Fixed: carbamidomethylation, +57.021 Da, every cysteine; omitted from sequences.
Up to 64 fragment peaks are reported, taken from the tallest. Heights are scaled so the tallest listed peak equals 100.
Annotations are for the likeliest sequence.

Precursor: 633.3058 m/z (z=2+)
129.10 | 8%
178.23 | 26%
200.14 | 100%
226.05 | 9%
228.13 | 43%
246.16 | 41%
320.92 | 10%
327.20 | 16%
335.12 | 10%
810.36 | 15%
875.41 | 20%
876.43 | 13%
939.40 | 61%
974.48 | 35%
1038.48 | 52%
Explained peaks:
y_7	810.36
y_8	939.40
y_9	1038.48
b_2	228.13
b_3	327.20
y_1-H2O	129.10
y_8-CH4SO	875.41
y_9-CH4SO	974.48
a_2	200.14
Peptide matches:
* NLVETSQAEM(+15.99)K (very likely, 90%)
PTMs: oxidation on M10
Formula: C51H88N14O21S
Matched intensity: 76%
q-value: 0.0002
Taxon: Trichoplusia ni
Residues the ladder does not order: N1-L2, T5-K11

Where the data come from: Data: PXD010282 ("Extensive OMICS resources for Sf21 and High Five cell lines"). The study's record names Spodoptera frugiperda and Trichoplusia ni. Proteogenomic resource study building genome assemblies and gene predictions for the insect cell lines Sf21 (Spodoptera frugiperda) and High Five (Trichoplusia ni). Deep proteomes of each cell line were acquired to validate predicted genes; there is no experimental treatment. Sample details: strain: High Five; material: cells; extract: tryptic peptides, high pH reversed-phase prefractionated; method: MaxQuant Andromeda peak list, HCD FTMS. Cleaved with trypsin. Fragment m/z values are singly charged equivalents where a charge could be assigned, and as recorded otherwise.